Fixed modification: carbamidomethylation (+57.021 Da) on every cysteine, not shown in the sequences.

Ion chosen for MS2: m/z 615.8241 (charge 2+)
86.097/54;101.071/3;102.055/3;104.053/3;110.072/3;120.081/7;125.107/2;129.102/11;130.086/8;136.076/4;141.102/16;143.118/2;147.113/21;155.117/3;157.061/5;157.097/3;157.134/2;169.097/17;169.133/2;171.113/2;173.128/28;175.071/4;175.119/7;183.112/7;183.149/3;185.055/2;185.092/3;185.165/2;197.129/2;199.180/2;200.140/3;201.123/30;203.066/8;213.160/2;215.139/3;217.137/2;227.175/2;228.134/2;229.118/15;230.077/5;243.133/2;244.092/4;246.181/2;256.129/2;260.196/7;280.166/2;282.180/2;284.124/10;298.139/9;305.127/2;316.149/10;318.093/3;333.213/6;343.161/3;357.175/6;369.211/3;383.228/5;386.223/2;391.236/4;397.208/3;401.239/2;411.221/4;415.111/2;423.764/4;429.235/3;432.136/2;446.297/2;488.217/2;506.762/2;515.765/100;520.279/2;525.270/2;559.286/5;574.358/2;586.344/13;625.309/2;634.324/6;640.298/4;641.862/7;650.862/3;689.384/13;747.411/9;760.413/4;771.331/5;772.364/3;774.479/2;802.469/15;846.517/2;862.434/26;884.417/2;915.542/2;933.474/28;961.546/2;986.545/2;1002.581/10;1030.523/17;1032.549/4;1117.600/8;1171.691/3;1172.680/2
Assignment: LSPADLNEMIK [0.99]
Chemical formula: C53H91N13O18S
Calculated monoisotopic mass: 1229.6326 Da
Mass error: +0.9 ppm
Backbone bonds with an ion: 10 of 10
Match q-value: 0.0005
Organism: Psylliodes chrysocephalus
Precursor neutral mass: 1229.634 Da
Cleavage: one end was not made by the enzyme
Fragment ions: y1 147.113, y2 260.196, y3 391.236, y4 520.279, y5 634.324, y6 747.411, y7 862.434, y8 933.474, y9 1030.523, y9²⁺ 515.765, y10²⁺ 559.286, b2 201.123, b4 369.211, y1-H2O 129.102, y1-NH3 130.086, y9-H2O²⁺ 506.762, b2-H2O 183.112, b3-H2O 280.166, a2 173.128, internal-PA-CO 141.102, internal-SP-CO 157.097, internal-PA 169.097, internal-SP 185.092, internal-LN-CO 200.140, internal-LN 228.134, internal-DL 229.118, internal-NE 244.092, internal-SPA 256.129, internal-PAD 284.124, internal-DLN 343.161, internal-LNE 357.175, internal-PADL 397.208, internal-LNEM 488.217, internal-PADLNE 640.298, Imm-L/I 86.097, Imm-E 102.055, Imm-M 104.053

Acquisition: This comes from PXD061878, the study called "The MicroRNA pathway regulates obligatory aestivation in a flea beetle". Organism of origin: Psylliodes chrysocephalus. The sample: material: whole body, adult females (pool of 4). Protein cleavage by trypsin. Peptides were fragmented with HCD and the spectra were recorded on Q Exactive.